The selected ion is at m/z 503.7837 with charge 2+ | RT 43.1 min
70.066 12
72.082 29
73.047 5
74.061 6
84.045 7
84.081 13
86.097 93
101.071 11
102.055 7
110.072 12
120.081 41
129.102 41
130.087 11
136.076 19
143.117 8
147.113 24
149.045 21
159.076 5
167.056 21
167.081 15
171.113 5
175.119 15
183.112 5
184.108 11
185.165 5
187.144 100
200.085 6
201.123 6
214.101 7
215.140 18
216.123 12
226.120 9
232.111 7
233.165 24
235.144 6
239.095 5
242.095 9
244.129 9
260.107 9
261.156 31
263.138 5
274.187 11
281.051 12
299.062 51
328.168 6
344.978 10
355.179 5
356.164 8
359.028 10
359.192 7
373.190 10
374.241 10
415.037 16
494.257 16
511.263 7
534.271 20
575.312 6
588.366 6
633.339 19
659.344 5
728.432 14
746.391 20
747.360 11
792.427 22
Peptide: TLGM[+15.9949]TLLNK (0.99)
Molecular formula: C43H79N11O14S; Theoretical neutral mass: 1005.5529 Da; Error: -0.0 ppm; Matched intensity: 39%; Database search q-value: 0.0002; Source protein: Uncharacterized protein (Esi_0074_0098, D8LSM7); Residues: 603-611; Species: Ectocarpus siliculosus; Observed mass: 1005.553 Da
Interpreted peaks: 74.06 = a1, 84.08 = K-17 immonium, 86.10 = L/I immonium, 129.10 = y1-18, 130.09 = y1-17, 147.11 = y1, 187.14 = a2, 215.14 = b2, 244.13 = y2-17, 261.16 = y2, 374.24 = y3, 588.37 = y5, 728.43 = y7-64, 792.43 = y7

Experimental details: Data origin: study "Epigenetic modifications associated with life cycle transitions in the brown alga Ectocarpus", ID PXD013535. organism=Ectocarpus siliculosus. Recorded for this sample: strain: Ec32; material: histones from isolated nuclei; extract: acid-extracted histones, SDS-PAGE gel band, protease digest. The proteins underwent trypsin digestion. Fragmentation was carried out by HCD, with Q Exactive HF-X as the instrument.